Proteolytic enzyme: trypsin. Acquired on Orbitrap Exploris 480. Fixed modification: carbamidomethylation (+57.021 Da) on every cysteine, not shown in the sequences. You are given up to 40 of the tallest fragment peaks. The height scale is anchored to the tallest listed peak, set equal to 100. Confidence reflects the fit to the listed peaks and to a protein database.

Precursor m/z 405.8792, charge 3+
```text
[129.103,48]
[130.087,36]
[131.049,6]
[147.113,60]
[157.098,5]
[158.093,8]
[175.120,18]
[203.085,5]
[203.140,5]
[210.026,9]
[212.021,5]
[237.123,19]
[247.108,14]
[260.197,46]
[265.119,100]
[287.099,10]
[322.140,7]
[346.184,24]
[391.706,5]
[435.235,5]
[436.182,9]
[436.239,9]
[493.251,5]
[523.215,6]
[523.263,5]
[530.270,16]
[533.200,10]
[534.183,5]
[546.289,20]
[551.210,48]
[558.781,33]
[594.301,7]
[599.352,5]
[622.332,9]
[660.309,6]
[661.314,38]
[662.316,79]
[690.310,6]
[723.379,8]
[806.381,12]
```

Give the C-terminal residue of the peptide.
R, arginine.

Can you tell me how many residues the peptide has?
Peptide length = 12 residues.

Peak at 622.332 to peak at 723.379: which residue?
The step is 101.047; threonine (T) has residue mass 101.048 and matches it.

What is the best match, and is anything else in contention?
VGPRPDTFGGGR (confidence 99%)

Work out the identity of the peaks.
129.103 -> a2 | 157.098 -> b2 | 158.093 -> y1-NH3 | 175.120 -> y1 | 346.184 -> y4 | 493.251 -> y5 | 530.270 -> y10^2 | 558.781 -> y11^2 | 594.301 -> y6 | 622.332 -> b6 | 723.379 -> b7 | 806.381 -> y8

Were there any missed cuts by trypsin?
None.